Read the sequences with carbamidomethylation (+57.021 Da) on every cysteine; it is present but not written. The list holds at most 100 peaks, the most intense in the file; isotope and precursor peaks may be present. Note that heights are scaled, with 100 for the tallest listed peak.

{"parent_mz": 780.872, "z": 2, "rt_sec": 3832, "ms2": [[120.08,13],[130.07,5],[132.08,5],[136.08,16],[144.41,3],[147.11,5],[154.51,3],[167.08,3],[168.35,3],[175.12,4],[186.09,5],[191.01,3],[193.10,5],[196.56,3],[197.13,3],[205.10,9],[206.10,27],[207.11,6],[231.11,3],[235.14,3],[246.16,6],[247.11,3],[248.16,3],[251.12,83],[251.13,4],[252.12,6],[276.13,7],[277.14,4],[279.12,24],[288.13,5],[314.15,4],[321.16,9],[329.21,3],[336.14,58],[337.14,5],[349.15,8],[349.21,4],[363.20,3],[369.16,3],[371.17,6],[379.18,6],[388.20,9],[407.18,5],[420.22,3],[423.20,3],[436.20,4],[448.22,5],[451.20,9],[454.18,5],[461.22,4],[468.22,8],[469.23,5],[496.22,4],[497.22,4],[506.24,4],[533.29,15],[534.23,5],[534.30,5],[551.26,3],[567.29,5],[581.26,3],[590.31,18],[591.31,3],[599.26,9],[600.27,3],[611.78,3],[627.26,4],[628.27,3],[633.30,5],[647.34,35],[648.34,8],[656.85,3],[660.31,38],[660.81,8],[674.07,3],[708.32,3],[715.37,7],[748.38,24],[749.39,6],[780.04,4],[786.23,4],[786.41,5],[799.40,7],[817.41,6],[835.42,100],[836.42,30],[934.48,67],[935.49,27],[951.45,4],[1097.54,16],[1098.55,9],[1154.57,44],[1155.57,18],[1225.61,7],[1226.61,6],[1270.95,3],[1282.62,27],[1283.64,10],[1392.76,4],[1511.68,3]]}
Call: MFGAGYVSTGGPSTTK
How sure: confident
Modified residues: none
Explained intensity: 71%
From protein: phosphoethanolamine N-methyltransferase (pmt, A0A671VYI3)
Position in protein: 257-272
Organism: Sparus aurata
Assigned peaks:
imm(F)	120.08
imm(Y)	136.08
y1	147.11
GAG internal	186.09
FG internal	205.10
y2	248.16
a2	251.12
a2 M+1	252.12
FGA internal	276.13
b2	279.12
b3	336.14
b3 M+1	337.14
GAGY internal	349.15
y3	349.21
a4	379.18
b4	407.18
y5	533.29
y5 M+1	534.30
y6	590.31
y6 M+1	591.31
a6	599.26
a6 M+1	600.27
b6	627.26
b6 M+1	628.27
y14-NH3++	633.30
y7	647.34
y7 M+1	648.34
b7-H2O	708.32
y8	748.38
y8 M+1	749.39
y9-H2O	817.41
y9	835.42
y9 M+1	836.42
y10	934.48
y10 M+1	935.49
y11	1097.54
y11 M+1	1098.55
y12	1154.57
y12 M+1	1155.57
y13	1225.61
y13 M+1	1226.61
y14	1282.62
y14 M+1	1283.64

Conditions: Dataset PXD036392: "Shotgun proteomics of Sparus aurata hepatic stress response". Taxon: Sparus aurata. Recorded for this sample: material: liver; trial: overcrowding; time: 54 days. Digestion protease: trypsin. MS/MS acquired on Q Exactive.